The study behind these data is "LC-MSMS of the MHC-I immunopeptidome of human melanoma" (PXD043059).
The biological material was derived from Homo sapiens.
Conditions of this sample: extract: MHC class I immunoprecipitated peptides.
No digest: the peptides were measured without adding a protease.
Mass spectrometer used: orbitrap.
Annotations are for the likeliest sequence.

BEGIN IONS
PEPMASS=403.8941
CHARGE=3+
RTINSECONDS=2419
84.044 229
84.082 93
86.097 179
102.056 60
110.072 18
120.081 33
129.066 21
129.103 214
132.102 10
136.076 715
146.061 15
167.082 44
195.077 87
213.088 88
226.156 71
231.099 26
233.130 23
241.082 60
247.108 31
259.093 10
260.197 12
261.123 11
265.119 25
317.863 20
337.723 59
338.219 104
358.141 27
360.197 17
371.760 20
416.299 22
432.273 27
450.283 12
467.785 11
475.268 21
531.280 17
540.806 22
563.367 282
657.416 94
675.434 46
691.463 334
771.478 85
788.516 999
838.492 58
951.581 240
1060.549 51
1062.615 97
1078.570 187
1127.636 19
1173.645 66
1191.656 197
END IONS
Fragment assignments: 788.516 y6+, 136.076 imm(Y), 691.463 y5+, 563.367 y4+, 951.581 y7+, 84.044 imm(E-H2O), 1078.570 b8+, 86.097 imm(L/I), 1062.615 y8-H2O+, 657.416 PKFRK internal, 84.082 imm(K-NH3), 226.156 PK internal, 102.056 a1+, 241.082 b2-H2O+, 337.723 y5-NH3++, 120.081 imm(F), 432.273 KFR internal, 231.099 a2+, 233.130 YP-CO internal, 416.299 y3+, 317.863 y7+++, 531.280 b8-NH3++, 260.197 y2+, 261.123 YP internal, 467.785 y7-NH3++, 259.093 b2+, 132.102 y1+
Peptide: EEYPKFRKI (high, 99%)
Error: +4.2 ppm; Matched intensity: 75%; Cleavages seen: 7 of 8